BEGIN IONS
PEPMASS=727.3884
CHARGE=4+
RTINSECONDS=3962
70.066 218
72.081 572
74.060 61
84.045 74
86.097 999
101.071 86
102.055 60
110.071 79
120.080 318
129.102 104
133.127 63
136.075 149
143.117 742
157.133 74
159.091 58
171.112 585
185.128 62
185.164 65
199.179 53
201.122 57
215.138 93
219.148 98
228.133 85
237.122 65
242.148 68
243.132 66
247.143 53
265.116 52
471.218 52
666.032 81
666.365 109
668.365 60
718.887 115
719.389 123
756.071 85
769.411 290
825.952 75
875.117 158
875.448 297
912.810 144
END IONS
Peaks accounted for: 668.365 -> y(12)^2 | 718.887 -> y(13)^2 +T | 769.411 -> y(14)^2 +T | 825.952 -> y(15)^2 +L | 756.071 -> y(20)^3 | 875.117 -> y(24)^3 | 912.810 -> y(25)^3 +L | 171.112 -> b(2) +AV | 143.117 -> a(2) | 157.133 -> internal AI-CO | 185.128 -> internal AI | 215.138 -> internal LT | 242.148 -> internal LGA | 70.066 -> imm(P) | 72.081 -> imm(V) | 74.060 -> imm(T) | 84.045 -> imm(E-H2O) | 86.097 -> imm(L/I) | 102.055 -> imm(E) | 110.071 -> imm(H) | 120.080 -> imm(F) | 719.389 -> y(13)^2 isotope | 875.448 -> y(24)^3 isotope
Ranked matches: {"AVLGANDPEKNFLTTAIRPHGIFGPRD": "90%"}
Chemical formula: C130H204N38O38
Theoretical neutral mass: 2905.5199 Da
Intensity explained: 80%
Bonds covered: 7 of 26
Source protein: Sterol-4-alpha-carboxylate 3-dehydrogenase, decarboxylating (NSDHL, Q15738)
Location: 182-208
Protein's organism: Homo sapiens
Precursor neutral mass: 2905.524 Da
Order not shown by the fragments: A1-V2, G4-D7, P8-F12, A16-D27

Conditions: Organism of origin: Homo sapiens. Recorded for this sample: strain: U2OS; material: cells; method: SILAC labelling, Q Exactive. Fragmentation was done with HCD.